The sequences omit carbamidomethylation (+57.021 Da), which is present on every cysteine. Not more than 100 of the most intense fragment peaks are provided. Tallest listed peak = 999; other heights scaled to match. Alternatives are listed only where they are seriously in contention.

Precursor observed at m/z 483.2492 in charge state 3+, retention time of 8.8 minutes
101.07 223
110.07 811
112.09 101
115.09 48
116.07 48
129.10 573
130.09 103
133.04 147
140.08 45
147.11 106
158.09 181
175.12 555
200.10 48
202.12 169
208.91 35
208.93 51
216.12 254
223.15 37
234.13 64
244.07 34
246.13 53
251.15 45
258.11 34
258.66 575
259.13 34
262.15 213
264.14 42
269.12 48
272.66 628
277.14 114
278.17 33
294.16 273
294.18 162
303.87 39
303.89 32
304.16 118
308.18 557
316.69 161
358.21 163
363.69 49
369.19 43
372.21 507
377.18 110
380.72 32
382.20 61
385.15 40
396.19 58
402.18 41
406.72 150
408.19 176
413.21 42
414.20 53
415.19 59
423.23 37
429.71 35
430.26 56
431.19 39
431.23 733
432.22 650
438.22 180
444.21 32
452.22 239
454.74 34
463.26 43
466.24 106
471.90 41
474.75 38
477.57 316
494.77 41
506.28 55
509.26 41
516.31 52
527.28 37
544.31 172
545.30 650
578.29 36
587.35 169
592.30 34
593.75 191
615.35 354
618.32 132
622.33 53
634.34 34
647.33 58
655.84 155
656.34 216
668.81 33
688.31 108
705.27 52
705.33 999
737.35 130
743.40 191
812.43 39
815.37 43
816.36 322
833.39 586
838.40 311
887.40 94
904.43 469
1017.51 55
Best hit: HRHLAQCLQER
How sure: 0.99
Modifications: only the fixed ones | Chemical formula: C59H98N24O17S | Theoretical neutral mass: 1446.7262 Da | Error: -0.3 ppm | Explained intensity: 70% | Cleavages seen: 10 of 10 | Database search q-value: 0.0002 | Source protein: GH3 domain-containing protein (GHDC, Q8N2G8) | Residues: 517-527 | Taxon: Homo sapiens
Fragment ions: immonium Q 101.07 | immonium H 110.07 | immonium R-NH3 112.09 | immonium C(cam) 133.04 | y1-NH3 158.09 | y1 175.12 | int(AQ) 200.10 | b3(2+) 216.12 | int(HL-CO) 223.15 | int(HL) 251.15 | int(QE) 258.11 | b4-NH3(2+) 264.14 | b4(2+) 272.66 | b2-NH3 277.14 | b2 294.16 | y2 304.16 | b5(2+) 308.18 | b6-NH3(2+) 363.69 | b6(2+) 372.21 | int(QCL) 402.18 | y6-H2O(2+) 408.19 | b3-H2O 413.21 | y3-NH3 415.19 | b3 431.23 | y3 432.22 | y7-NH3(2+) 444.21 | b7(2+) 452.22 | p-NH3(3+) 477.57 | y8(2+) 509.26 | a4 516.31 | b4-NH3 527.28 | b4 544.31 | y4 545.30 | a5 587.35 | b5 615.35 | y10-NH3(2+) 647.33 | y10(2+) 655.84 | y10(2+) 13C 656.34 | y5-NH3 688.31 | y5 705.33 | b6 743.40 | y6-H2O 815.37 | y6-NH3 816.36 | y6 833.39 | y7-NH3 887.40 | y7 904.43 | y8 1017.51

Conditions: Species: Homo sapiens. Experimental condition: material: right atrium biopsy; clinical group: mitral valve regurgitation; fraction: 8. Enzymatic digestion was performed using trypsin. Instrument = Q Exactive; fragmentation = HCD.